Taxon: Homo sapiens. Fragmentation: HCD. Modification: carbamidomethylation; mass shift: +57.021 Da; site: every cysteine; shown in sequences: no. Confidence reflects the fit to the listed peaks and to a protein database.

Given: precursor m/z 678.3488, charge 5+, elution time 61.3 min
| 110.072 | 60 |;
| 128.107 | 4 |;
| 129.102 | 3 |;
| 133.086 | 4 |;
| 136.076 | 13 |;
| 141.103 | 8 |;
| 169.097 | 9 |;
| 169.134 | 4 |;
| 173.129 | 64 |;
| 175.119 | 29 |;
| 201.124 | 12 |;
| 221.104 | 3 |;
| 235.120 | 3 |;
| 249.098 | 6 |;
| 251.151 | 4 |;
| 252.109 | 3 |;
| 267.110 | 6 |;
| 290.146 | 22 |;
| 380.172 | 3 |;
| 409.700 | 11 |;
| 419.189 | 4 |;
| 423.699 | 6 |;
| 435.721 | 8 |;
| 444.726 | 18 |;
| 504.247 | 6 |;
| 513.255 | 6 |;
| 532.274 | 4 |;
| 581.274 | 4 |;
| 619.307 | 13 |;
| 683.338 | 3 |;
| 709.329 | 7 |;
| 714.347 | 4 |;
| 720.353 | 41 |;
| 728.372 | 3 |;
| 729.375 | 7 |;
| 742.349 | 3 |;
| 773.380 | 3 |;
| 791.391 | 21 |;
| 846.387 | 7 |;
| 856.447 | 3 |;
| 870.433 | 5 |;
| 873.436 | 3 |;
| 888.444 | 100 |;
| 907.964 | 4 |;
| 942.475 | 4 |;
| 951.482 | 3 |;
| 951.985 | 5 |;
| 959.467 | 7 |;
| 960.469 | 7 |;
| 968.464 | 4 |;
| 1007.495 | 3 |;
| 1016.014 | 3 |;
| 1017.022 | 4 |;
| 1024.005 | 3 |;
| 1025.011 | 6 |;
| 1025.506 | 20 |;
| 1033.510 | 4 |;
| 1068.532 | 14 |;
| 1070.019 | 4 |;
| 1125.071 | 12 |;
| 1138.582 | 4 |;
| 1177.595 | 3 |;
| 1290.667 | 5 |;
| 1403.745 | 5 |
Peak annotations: 110.072 is imm. H, 136.076 is imm. Y, 141.103 is PA-CO internal, 169.097 is PA internal, 173.129 is a2, 175.119 is y1, 201.124 is b2, 235.120 is HP internal, 249.098 is EH-H2O internal, 251.151 is HI internal, 252.109 is HN internal, 267.110 is EH internal, 290.146 is y2, 419.189 is y3, 423.699 is b7++, 435.721 is y8-H2O++, 444.726 is y8++, 504.247 is y9-H2O++, 513.255 is y9++, 532.274 is y4, 581.274 is b5, 619.307 is y5, 709.329 is b6, 720.353 is y6, 773.380 is y7-H2O, 791.391 is y7, 846.387 is b7, 870.433 is y8-H2O, 888.444 is y8, 907.964 is b15++, 942.475 is b16-H2O++, 951.482 is b16++, 951.985 is b16++ isotope, 959.467 is b8, 960.469 is b8 isotope, 1007.495 is y9-H2O, 1024.005 is b17-H2O++, 1025.506 is y9, 1068.532 is b18++, 1125.071 is b19++, 1138.582 is y10
Matches:
* SIEHNQHIEESRQLLSYALIHPATSLEDR at M+1	0.90
Modified residues: none | Elemental formula: C146H232N44O49 | Monoisotopic mass: 3385.7015 Da | Protein match: Protein Smaug homolog 1 (SAMD4A, Q9UPU9) | Residues: 112-140 | Taxon: Homo sapiens | Precursor neutral mass: 3386.708 Da (M+1 peak) | Stretches of unproven order: S1-I2, E3-N5, E9-L15, Y17-A18